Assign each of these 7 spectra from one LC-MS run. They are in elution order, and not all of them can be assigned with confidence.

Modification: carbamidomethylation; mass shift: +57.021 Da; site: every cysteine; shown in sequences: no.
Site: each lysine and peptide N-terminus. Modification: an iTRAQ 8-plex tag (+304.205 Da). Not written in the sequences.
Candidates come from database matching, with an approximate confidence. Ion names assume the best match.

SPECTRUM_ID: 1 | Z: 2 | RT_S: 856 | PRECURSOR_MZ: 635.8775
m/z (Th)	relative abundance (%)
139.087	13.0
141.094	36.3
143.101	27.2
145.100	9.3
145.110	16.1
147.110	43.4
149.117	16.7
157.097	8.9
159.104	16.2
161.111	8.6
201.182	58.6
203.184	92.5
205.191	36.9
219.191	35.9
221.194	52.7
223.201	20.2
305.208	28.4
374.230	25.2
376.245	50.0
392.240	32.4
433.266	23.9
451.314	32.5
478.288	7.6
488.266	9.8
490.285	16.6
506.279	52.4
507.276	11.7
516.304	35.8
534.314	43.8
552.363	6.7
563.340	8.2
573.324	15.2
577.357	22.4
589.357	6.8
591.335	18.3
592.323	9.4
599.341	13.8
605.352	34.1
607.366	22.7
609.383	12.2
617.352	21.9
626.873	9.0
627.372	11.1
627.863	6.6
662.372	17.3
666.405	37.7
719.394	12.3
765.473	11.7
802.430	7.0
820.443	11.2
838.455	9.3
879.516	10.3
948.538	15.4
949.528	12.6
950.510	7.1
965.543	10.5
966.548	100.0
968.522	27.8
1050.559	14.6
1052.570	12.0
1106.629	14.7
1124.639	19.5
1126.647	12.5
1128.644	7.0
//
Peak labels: 451.314 -> y1 +K, 552.363 -> y2 +T, 609.383 -> y3 +G, 433.266 -> b1 +Q, 591.335 -> b3 +SA, 662.372 -> b4 +A, 719.394 -> b5 +G, 820.443 -> b6 +T, 573.324 -> b3-H2O, 802.430 -> b6-H2O, 563.340 -> a3, 626.873 -> precursor-H2O^2, 627.372 -> precursor-NH3^2, 305.208 -> tag ion
Interpretation: QSAAGTK
Est. probability: 0.65

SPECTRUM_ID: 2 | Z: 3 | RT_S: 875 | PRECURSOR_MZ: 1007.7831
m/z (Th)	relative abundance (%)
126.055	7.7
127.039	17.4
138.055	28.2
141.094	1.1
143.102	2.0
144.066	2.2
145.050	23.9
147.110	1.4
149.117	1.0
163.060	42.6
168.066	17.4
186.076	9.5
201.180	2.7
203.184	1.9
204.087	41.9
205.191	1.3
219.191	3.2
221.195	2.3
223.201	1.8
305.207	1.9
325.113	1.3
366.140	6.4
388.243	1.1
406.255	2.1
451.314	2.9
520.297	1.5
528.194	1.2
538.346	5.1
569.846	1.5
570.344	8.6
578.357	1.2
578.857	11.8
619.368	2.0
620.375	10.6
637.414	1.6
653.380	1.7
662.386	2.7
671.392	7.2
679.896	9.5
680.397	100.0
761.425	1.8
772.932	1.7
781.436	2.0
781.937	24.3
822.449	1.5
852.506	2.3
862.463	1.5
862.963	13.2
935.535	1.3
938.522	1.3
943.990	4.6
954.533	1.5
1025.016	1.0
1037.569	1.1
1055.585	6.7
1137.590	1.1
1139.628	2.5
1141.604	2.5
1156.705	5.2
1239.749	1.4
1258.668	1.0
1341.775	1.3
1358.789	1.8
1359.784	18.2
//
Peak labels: no assignments
Interpretation: none found

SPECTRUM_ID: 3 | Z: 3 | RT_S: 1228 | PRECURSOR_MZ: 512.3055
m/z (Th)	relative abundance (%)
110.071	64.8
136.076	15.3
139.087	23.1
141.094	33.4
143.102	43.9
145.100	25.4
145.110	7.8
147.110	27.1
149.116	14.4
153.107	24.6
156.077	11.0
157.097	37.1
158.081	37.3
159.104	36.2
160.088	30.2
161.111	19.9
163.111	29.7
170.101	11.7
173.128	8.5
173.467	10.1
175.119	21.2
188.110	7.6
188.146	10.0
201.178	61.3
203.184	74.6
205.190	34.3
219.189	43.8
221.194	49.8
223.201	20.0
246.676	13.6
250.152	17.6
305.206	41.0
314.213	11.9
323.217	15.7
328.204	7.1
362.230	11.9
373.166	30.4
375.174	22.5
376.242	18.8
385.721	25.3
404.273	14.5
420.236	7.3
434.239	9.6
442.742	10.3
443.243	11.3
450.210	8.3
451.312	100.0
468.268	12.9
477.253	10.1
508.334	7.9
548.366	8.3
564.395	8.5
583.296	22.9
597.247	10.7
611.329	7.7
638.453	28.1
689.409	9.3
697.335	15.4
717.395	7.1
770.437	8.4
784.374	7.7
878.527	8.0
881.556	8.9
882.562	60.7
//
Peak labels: no assignments
Interpretation: unassigned

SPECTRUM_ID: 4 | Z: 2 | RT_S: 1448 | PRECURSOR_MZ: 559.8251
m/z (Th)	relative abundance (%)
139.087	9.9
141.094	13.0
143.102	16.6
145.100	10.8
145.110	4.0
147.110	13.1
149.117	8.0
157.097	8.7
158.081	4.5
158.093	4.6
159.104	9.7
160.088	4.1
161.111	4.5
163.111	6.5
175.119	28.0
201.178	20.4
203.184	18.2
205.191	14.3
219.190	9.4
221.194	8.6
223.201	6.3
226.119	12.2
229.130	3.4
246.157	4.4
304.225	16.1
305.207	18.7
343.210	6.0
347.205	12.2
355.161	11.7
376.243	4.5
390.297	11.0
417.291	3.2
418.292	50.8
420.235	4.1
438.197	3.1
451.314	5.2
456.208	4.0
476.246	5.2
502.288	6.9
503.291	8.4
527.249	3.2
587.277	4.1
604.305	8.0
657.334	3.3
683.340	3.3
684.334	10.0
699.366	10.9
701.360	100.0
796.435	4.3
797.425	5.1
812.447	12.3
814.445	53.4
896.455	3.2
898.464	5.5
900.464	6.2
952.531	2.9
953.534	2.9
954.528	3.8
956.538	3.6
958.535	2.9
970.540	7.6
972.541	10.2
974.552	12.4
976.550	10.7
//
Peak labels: 175.119 -> y1 +R, 246.157 -> y2 +A, 347.205 -> y3 +T, 476.246 -> y4 +E, 604.305 -> y5 +Q, 701.360 -> y6 +P, 158.093 -> y1-NH3, 229.130 -> y2-NH3, 587.277 -> y5-NH3, 684.334 -> y6-NH3, 355.161 -> int(PQE), 456.208 -> int(PQET), 527.249 -> int(PQETA)
Interpretation: LPQETAR
Est. probability: 0.98

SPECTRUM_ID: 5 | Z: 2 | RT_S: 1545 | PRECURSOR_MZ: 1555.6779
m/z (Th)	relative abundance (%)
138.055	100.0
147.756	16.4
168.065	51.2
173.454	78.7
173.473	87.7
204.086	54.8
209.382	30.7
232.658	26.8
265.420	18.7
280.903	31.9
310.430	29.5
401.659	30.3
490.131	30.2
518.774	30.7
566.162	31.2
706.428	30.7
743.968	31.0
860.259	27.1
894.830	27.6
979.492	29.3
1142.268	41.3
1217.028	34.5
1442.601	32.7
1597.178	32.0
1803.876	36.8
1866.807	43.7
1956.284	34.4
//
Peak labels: no assignments
Interpretation: unknown

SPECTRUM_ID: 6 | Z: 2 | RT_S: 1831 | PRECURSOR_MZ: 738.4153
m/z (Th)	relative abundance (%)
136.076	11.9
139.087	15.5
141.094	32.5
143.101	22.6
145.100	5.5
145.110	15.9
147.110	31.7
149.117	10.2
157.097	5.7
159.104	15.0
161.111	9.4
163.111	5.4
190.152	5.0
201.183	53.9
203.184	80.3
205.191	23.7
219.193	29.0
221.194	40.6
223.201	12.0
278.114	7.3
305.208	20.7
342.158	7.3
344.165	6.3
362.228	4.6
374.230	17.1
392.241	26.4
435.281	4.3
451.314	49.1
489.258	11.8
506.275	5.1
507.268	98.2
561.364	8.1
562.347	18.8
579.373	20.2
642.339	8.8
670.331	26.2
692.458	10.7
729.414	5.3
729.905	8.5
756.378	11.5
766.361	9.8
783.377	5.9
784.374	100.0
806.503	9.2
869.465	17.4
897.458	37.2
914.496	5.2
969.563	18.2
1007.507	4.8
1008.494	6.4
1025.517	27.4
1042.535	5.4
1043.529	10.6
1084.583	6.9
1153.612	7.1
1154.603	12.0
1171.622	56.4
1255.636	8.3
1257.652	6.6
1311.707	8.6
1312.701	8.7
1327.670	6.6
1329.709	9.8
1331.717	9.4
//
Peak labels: no assignments
Interpretation: no reliable match

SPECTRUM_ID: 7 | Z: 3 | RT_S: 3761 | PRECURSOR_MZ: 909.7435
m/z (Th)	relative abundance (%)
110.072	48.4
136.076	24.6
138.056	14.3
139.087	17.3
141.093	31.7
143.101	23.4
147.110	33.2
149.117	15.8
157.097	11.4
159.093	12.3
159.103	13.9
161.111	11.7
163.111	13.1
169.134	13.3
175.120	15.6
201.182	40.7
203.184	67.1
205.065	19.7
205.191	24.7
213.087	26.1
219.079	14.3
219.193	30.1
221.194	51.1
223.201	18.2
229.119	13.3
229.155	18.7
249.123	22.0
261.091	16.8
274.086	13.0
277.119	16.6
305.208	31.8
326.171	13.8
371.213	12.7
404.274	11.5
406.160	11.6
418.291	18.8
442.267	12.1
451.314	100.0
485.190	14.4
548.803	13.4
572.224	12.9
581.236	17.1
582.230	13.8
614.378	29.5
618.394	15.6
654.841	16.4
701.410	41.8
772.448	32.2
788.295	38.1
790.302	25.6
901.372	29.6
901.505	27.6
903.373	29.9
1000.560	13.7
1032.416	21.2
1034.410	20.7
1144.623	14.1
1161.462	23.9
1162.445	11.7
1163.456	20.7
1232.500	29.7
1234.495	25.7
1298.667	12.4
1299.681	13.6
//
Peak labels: no assignments
Interpretation: none found

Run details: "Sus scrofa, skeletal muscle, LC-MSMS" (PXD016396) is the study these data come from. The origin of the sample is Sus scrofa domesticus. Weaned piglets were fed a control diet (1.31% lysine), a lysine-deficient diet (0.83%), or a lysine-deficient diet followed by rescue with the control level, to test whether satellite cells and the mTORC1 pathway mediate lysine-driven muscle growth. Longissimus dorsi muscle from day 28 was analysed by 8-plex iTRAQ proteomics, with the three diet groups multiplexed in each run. The sample: run type: fraction series; strain: Duroc x Landrace x Large White crossbred; material: longissimus dorsi skeletal muscle; multiplexed diets: control (1.31% lysine), lysine deficiency (0.83% lysine), lysine rescue, pooled reference; fraction: 10. Proteins were digested with trypsin. Instrument: Orbitrap Fusion; fragmentation: HCD.